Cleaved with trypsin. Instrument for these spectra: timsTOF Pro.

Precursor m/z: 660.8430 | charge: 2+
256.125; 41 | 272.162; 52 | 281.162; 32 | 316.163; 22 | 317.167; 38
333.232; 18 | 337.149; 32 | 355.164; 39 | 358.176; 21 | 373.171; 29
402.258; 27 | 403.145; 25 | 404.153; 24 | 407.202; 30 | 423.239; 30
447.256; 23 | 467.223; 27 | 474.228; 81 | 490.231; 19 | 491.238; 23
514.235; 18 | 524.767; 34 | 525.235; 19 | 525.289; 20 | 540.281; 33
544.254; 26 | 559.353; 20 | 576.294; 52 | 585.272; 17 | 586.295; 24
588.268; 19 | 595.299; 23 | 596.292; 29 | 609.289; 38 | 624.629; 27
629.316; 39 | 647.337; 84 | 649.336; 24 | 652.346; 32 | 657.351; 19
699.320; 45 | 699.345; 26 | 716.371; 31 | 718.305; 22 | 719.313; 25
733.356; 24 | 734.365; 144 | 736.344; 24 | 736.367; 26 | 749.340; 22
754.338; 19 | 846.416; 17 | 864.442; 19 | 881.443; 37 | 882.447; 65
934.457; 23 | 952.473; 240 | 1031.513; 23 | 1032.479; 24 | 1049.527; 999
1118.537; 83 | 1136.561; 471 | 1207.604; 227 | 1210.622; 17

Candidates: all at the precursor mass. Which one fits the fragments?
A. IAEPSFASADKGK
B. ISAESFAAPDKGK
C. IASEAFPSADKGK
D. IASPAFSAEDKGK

(D)
How many b and y ions does each candidate match? 4 for A, 4 for B, 6 for C and 10 for D.

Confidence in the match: very high
Annotated peaks:
| m/z | ion |
|---|---|
| 272.16 | b3 |
| 316.16 | int PAF |
| 355.16 | int EDK-H2O |
| 373.17 | int EDK |
| 403.15 | int SAED |
| 447.26 | y4 |
| 576.29 | y5 |
| 595.30 | y12-H2O²⁺ |
| 629.32 | y6-H2O |
| 647.34 | y6 |
| 716.37 | y7-H2O |
| 734.37 | y7 |
| 881.44 | y8 |
| 934.46 | y9-H2O |
| 952.47 | y9 |
| 1031.51 | y10-H2O |
| 1049.53 | y10 |
| 1118.54 | y11-H2O |
| 1136.56 | y11 |
| 1207.60 | y12 |